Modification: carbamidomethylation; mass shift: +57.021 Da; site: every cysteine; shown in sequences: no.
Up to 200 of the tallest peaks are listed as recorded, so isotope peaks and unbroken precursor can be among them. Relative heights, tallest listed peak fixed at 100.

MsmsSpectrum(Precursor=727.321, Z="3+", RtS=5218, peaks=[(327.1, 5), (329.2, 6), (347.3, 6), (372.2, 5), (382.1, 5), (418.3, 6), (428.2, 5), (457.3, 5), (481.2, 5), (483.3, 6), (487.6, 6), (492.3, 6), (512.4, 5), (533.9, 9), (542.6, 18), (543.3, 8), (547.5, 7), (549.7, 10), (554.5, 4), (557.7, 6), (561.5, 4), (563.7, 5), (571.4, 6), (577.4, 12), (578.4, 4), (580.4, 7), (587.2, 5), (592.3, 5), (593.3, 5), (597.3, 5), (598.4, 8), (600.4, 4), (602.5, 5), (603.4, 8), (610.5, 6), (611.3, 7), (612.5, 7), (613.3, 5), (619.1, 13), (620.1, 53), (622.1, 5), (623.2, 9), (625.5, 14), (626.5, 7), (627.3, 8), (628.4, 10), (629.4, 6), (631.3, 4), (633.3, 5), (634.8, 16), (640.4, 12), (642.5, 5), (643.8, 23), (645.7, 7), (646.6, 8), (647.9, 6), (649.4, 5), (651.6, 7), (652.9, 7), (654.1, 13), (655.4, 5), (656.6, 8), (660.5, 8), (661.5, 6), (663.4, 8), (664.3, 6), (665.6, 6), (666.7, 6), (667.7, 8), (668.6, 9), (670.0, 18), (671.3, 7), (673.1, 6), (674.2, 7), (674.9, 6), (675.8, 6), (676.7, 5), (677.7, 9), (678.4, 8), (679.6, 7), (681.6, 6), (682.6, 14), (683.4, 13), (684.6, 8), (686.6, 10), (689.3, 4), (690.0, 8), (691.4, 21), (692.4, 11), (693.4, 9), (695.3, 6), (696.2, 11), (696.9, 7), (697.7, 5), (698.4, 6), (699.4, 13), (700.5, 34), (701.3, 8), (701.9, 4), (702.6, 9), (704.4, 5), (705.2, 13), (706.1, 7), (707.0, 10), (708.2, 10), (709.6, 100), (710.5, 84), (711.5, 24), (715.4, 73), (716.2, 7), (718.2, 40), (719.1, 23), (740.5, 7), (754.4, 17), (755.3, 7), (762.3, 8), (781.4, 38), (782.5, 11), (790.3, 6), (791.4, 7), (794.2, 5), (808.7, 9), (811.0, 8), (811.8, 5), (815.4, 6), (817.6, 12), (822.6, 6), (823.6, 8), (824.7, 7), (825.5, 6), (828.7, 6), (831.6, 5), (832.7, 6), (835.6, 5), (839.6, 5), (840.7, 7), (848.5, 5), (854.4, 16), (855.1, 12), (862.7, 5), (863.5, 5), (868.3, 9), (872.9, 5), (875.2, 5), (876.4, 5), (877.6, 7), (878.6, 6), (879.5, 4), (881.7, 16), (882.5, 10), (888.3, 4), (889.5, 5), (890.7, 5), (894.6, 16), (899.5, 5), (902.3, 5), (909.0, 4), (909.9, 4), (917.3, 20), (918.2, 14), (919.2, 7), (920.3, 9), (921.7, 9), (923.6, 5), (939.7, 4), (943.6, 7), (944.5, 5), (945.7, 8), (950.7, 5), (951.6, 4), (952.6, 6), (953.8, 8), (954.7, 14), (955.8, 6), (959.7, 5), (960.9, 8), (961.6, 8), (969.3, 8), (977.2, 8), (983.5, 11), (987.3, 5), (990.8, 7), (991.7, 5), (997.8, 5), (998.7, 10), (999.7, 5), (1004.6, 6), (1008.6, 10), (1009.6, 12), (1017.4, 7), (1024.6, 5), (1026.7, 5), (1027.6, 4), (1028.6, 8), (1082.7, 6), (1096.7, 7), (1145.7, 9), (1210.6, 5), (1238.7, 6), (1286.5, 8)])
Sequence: HWADDDQDTSDLAYEASLK [confident]
Modified residues: none; Bonds covered: 9 of 18; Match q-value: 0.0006; Protein: Beta-ketoacyl-[acyl-carrier-protein] synthase III (fabH, A6QFJ3); Species: Staphylococcus aureus; Measured neutral mass: 2178.941 Da; Order taken from the database: H1-Q7, A13-Y14, S17-K19
Peak assignments: 347.3 [y3]; 418.3 [y4]; 547.5 [y5]; 781.4 [y7]; 894.6 [y8]; 1009.6 [y9]; 1096.7 [y10]; 868.3 [b7]; 983.5 [b8]; 1286.5 [b11]; 643.8 [b11++]; 700.5 [b12++]; 817.6 [b14++]; 782.5 [y7 isotope]

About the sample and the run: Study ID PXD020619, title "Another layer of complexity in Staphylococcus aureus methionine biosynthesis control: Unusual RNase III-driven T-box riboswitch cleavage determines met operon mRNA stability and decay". Sample origin: Staphylococcus aureus subsp. aureus str. Newman. The proteins had been digested by trypsin. Frag. method: CID. Low-resolution MS/MS; allow 0.5 m/z on fragment masses.